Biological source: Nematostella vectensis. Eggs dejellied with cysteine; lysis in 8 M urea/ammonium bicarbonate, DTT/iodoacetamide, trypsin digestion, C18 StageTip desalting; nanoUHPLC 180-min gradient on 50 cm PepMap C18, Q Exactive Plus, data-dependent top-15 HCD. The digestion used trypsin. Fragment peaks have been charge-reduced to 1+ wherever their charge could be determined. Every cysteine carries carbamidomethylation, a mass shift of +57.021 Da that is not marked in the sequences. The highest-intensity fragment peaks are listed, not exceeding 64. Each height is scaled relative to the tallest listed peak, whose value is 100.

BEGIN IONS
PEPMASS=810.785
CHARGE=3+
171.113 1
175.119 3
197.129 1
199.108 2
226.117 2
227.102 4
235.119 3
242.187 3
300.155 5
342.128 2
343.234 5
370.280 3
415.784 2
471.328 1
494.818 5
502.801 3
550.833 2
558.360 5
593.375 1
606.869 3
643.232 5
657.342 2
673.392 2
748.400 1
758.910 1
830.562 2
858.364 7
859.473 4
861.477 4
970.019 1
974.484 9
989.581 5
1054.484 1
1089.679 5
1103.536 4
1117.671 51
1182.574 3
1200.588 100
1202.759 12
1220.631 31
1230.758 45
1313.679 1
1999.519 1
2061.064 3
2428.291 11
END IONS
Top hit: KLKPHLLSAEIPEDWDSKPVK
Conf.: 0.99
PTMs: none | Calculated monoisotopic mass: 2429.3318 Da | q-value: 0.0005 | Species: Nematostella vectensis | Measured neutral mass: 2429.333 Da
Annotation: 197.129: PV internal, 199.108: PE-CO internal, 227.102: PE internal, 235.119: PH internal, 242.187: b2, 342.128: PED internal, 343.234: y3, 370.280: b3, 415.784: b7++, 471.328: y4, 494.818: b9++, 550.833: b10-NH3++, 558.360: y5, 606.869: b11-H2O++, 643.232: PEDWD internal, 657.342: y11++, 673.392: y6, 830.562: b7, 859.473: y7, 974.484: y8, 1089.679: a10, 1103.536: y9, 1117.671: b10, 1182.574: y10-H2O, 1200.588: y10, 1202.759: a11, 1230.758: b11, 1313.679: y11, 2061.064: y18